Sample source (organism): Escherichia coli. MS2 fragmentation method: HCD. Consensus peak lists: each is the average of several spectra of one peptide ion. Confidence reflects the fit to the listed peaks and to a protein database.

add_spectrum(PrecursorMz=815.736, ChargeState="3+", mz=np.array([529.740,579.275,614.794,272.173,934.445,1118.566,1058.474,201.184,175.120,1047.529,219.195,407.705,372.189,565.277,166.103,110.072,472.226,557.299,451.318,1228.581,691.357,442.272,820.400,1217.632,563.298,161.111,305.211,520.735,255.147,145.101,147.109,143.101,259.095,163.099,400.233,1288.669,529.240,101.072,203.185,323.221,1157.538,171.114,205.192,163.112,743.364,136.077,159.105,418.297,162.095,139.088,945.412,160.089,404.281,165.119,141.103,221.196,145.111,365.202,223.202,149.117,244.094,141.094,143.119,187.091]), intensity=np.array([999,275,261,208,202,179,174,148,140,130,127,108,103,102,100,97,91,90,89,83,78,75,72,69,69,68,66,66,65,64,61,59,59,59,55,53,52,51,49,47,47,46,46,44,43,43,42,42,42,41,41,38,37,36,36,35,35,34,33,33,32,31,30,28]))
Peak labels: y1 +R (175.120) | y2 +P (272.173) | y3 +Q (400.233) | y4 +Y (563.298) | y5 +Q (691.357) | y6 +E (820.400) | y7 +N (934.445) | y8 +L (1047.529) | y9 +A (1118.566) | y10 +V (1217.632) | y11 +A (1288.669) | b1 +(itraq8)-H (442.272) | b2 +D (557.299) | b4 +GE (743.364) | b4(2+) (372.189) | b5(2+) +A (407.705) | b6(2+) +E (472.226) | b7 +D (1058.474) | b7(2+) (529.740) | b8 +V (1157.538) | b8(2+) (579.275) | b9 +A (1228.581) | b9(2+) (614.794) | y2-NH3 (255.147) | b7-H2O(2+) (520.735) | VA-CO internal (143.119) | VA internal (171.114) | NE internal (244.094) | immonium Q (101.072) | immonium H (110.072) | immonium Y (136.077) | cleaved tag (305.211)
Ranking:
  (itraq8)-HDGEAEDVAVALNEQYQPR, probability 99%
Calculated mass: 2444.1875 Da; Share of listed intensity explained: 70%; Order not fixed by the main ion series: G3-E4